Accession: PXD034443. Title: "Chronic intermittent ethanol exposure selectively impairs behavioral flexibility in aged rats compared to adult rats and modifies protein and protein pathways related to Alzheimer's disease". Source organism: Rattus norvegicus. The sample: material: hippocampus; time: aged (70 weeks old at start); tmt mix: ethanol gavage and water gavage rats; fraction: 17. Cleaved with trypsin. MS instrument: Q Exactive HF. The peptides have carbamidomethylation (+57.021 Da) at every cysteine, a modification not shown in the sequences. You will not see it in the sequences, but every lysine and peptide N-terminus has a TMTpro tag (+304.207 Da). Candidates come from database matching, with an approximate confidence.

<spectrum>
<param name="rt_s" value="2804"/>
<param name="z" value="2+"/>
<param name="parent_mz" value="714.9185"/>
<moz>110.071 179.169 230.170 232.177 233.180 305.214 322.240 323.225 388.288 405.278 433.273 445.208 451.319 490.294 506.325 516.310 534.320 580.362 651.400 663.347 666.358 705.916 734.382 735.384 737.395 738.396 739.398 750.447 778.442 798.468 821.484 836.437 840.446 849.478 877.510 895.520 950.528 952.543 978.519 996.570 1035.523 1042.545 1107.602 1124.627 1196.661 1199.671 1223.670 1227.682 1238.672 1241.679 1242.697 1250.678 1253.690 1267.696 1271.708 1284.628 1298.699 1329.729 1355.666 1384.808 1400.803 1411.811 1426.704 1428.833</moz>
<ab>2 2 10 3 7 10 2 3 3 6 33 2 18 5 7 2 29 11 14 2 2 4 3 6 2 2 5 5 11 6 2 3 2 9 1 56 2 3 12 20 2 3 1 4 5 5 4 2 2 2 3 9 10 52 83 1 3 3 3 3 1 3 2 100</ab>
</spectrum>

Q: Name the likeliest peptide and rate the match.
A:
- QTPFAEK (99%)

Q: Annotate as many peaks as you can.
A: whole tag = 305.214, a1+ = 405.278, b1+ = 433.273, PFAE internal = 445.208, y1+ = 451.319, a2+ = 506.325, b2-H2O+ = 516.310, b2+ = 534.320, y2+ = 580.362, y3+ = 651.400, prec-H2O++ = 705.916, a4+ = 750.447, b4+ = 778.442, y4+ = 798.468, a5+ = 821.484, b5+ = 849.478, y5-H2O+ = 877.510, y5+ = 895.520, a6+ = 950.528, b6+ = 978.519, y6+ = 996.570, prec+ = 1428.833